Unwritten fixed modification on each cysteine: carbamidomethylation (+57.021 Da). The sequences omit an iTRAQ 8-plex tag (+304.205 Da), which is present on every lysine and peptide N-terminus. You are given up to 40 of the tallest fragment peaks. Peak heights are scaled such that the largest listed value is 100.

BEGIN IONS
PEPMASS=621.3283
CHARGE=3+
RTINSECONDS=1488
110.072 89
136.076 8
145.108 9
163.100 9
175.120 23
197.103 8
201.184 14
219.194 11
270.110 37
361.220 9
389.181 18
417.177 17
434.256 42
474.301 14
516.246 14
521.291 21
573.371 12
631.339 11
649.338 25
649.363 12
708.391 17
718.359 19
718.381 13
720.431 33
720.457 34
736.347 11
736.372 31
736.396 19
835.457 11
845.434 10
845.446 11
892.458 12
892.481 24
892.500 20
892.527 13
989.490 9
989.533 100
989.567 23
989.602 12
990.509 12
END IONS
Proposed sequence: ESQSHPGDFVLSVR, almost certain, 99%
PTMs: only the fixed ones
Precursor error: -0.3 ppm
Matched intensity: 57%
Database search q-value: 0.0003
Protein match: Tyrosine-protein phosphatase non-receptor type (PTPN11, A0ABI7YC72)
Protein positions: 139-152
Peak labels:
- 175.120: y(1)
- 361.220: y(3)
- 474.301: y(4)
- 573.371: y(5)
- 720.431: y(6)
- 835.457: y(7)
- 892.481: y(8)
- 989.533: y(9)
- 434.256: b(1)
- 521.291: b(2)
- 649.338: b(3)
- 736.372: b(4)
- 631.339: b(3)-H2O
- 718.359: b(4)-H2O
- 417.177: int. PGDF
- 110.072: imm H

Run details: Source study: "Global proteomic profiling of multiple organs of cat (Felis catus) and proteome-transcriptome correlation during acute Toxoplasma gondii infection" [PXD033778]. organism=Felis catus. Proteins were subjected to digestion with trypsin. Instrument = TripleTOF 5600.